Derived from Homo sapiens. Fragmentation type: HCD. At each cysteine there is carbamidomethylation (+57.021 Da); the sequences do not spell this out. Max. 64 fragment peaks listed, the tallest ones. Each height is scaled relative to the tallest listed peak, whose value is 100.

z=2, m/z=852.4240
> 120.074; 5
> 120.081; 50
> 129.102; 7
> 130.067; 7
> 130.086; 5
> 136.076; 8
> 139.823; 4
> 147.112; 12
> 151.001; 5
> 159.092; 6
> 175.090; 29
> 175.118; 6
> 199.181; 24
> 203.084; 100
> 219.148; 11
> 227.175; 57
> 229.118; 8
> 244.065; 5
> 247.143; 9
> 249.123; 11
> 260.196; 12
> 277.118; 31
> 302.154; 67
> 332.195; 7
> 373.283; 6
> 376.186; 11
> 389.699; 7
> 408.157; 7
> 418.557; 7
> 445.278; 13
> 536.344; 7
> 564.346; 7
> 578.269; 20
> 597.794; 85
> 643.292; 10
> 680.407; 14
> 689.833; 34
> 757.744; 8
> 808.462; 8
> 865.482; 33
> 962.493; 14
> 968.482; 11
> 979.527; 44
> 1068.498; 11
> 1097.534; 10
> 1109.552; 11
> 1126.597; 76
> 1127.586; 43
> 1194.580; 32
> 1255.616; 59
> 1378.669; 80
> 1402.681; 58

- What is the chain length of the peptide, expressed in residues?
  The peptide has 15 residues.

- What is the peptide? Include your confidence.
  MAVFEFNGQSGYLLK
Assignment confidence: 0.99

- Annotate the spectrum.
  147.112 y1 | 260.196 y2 | 373.283 y3 | 536.344 y4 | 680.407 y6 | 808.462 y7 | 865.482 y8 | 979.527 y9 | 1126.597 y10 | 1255.616 y11 | 1402.681 y12 | 203.084 b2 | 302.154 b3 | 578.269 b5 | 129.102 y1-H2O | 130.086 y1-NH3 | 962.493 y9-NH3 | 1109.552 y10-NH3 | 175.090 a2 | 199.181 int LL-CO | 227.175 int LL | 247.143 int VF | 249.123 int FE-CO | 277.118 int FE | 376.186 int VFE | 120.081 imm(F) | 136.076 imm(Y)